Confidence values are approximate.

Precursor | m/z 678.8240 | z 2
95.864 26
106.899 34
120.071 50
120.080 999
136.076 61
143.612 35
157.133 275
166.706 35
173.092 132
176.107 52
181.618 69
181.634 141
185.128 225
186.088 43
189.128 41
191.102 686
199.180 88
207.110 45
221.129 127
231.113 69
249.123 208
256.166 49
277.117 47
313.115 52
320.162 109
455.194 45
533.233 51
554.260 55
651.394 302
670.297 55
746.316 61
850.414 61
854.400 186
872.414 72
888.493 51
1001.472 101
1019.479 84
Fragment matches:
191.102  y2 +TA
185.128  b2 +AL
256.166  b3 +A
872.414  b9
1019.479  b10 +F
173.092  y2-H2O
320.162  y3-H2O
554.260  y5-H2O
854.400  b9-H2O
1001.472  b10-H2O
157.133  a2
186.088  int(GQ)
221.129  int(FT-CO)
231.113  int(FT-H2O)
249.123  int(FT)
120.080  immonium F
Best hit: ALAGQTNESFFTA
P(correct): 0.90
Formula: C60H89N15O21
Theoretical neutral mass: 1355.6357 Da
Share of listed intensity explained: 71%
Precursor neutral mass: 1355.633 Da
Residues the ladder does not order: A1-L2, G4-S9, T12-A13

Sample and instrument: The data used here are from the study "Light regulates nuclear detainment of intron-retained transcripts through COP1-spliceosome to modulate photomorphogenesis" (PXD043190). The sample was sourced from Arabidopsis thaliana. Sample details: genotype: DCS1 overexpression (YFP tag); treatment: immunoprecipitation bait DCS1 (YFP tag). The enzyme used for digestion was trypsin. The mass spectrometer used was Orbitrap Fusion, with HCD as the fragmentation method.